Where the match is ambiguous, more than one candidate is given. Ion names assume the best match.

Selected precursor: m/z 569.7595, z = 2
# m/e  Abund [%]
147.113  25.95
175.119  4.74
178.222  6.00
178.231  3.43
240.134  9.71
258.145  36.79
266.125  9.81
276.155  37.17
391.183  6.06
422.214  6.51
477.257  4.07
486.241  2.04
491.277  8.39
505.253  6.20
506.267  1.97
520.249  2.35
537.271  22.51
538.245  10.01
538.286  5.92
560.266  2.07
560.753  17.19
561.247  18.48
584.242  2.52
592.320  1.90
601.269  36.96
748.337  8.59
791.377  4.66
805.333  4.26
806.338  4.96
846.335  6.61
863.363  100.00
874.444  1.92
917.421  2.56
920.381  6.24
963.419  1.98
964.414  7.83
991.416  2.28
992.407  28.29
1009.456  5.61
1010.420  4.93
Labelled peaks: [(147.113, "y(1)"), (276.155, "y(2)"), (391.183, "y(3)"), (538.245, "y(4)"), (486.241, "b(4)"), (601.269, "b(5)"), (748.337, "b(6)"), (863.363, "b(7)"), (992.407, "b(8)"), (258.145, "y(2)-H2O"), (584.242, "b(5)-NH3"), (846.335, "b(7)-NH3"), (964.414, "a(8)"), (560.753, "precursor-H2O++"), (561.247, "precursor-NH3++")]
Shortlist:
1. RNTNDFDEK (very high, 99%)
Formula: C46H71N15O19 | Calculated mass: 1137.5051 Da | Mass error: -0.5 ppm | Share of listed intensity explained: 72% | Protein match: Protein diaphanous homolog 3 (Diaph3, Q9Z207) | Measured neutral mass: 1137.504 Da

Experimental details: The sample under study is from Mus musculus. Protease: trypsin. Fragment ions were generated by HCD.